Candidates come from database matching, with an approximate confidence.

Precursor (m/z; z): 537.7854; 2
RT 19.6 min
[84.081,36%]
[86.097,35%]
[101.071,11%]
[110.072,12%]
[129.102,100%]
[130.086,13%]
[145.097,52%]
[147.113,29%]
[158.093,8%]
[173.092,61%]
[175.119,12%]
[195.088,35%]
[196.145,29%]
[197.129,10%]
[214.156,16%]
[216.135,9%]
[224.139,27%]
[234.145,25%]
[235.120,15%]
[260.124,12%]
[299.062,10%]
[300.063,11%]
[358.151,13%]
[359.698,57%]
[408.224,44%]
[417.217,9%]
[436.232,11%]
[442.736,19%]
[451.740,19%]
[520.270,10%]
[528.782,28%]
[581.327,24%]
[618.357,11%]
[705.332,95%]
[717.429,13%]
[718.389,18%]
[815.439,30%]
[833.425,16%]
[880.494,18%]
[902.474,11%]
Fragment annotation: 129.102 y1-H2O+ | 173.092 b2+ | 359.698 y6++ | 145.097 a2+ | 408.224 y7++ | 84.081 K-NH3 immonium | 815.439 y7+ | 147.113 y1+ | 528.782 parent-H2O++ | 234.145 y2+ | 581.327 y5+ | 442.736 y8-H2O++ | 451.740 y8++ | 718.389 y6+ | 235.120 internal-PH | 130.086 y1-NH3+ | 110.072 H immonium | 260.124 b3+ | 902.474 y8+ | 216.135 y2-H2O+
Top candidate: TASPHFTVSK [fairly confident, 90%]
Formula: C48H75N13O15
Share of listed intensity explained: 61%
Protein: Titin (Ttn, A2ASS6)
Residues: 812-821
Species: Mus musculus
Neutral mass: 1073.556 Da
Order taken from the database: T1-A2, F6-V8
Probably co-isolated: GHYVGTLTAR, charge 2, m/z 537.79; its peaks: 175.119 y1+ | 195.088 b2+ | 358.151 b3+ | 618.357 y6+ | 717.429 y7+ | 880.494 y8+

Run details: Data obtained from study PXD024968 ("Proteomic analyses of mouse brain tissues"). organism=Mus musculus. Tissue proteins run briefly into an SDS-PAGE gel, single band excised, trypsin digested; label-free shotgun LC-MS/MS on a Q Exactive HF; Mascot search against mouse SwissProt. The digest was prepared with trypsin. How were the spectra acquired? On Q Exactive HF, using HCD.